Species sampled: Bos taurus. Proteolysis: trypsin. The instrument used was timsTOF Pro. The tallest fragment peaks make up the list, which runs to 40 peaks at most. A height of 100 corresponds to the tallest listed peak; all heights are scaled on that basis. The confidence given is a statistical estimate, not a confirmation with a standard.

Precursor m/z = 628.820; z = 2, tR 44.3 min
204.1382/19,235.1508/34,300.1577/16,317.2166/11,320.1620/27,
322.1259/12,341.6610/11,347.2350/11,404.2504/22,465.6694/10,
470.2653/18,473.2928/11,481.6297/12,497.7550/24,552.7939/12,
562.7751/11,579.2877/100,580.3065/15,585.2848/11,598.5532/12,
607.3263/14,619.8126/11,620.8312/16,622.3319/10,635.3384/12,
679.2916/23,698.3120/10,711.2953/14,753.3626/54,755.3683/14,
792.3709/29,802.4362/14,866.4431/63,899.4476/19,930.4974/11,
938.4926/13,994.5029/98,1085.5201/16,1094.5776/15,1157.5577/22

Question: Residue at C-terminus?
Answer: Lysine, symbol K.

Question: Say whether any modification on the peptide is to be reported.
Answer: Yes. Modification entry: oxidation on M6 and oxidation on W7.

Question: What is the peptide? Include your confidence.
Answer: VYGALM[Oxidation]W[Oxidation]SLGK
Estimated confidence: very likely

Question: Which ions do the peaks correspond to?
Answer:
204.1382,y2
317.2166,y3
404.2504,y4
753.3626,y6
866.4431,y7
994.5029,y9
497.7550,y9++
1157.5577,y10
579.2877,y10++
320.1620,b3
619.8126,parent-H2O++

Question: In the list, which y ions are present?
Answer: y2, y3, y4, y6, y7, y9 and y10.